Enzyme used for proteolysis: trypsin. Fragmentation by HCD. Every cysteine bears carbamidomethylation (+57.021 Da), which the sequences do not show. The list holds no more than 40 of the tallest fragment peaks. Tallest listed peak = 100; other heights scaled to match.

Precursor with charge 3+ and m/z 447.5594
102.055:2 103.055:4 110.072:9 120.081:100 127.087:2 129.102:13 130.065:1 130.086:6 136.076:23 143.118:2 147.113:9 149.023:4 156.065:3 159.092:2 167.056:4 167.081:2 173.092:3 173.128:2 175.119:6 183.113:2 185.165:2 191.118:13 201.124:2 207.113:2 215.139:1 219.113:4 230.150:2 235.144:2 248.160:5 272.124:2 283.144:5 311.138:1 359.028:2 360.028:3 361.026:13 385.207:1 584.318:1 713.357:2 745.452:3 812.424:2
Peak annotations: 147.11 [y1 +K], 248.16 [y2 +T], 584.32 [y5 +HAQ], 713.36 [y6 +E], 812.42 [y7 +V], 219.11 [b2 +FA], 129.10 [y1-H2O], 130.09 [y1-NH3], 230.15 [y2-H2O], 191.12 [a2], 283.14 [internal-FY-CO], 311.14 [internal-FY], 102.06 [imm(E)], 110.07 [imm(H)], 120.08 [imm(F)], 136.08 [imm(Y)]
First choice: FAFYVEHAQTK (almost certain)
Mods: none
Formula: C64H89N15O17
Theoretical neutral mass: 1339.6561 Da
Share of listed intensity explained: 73%
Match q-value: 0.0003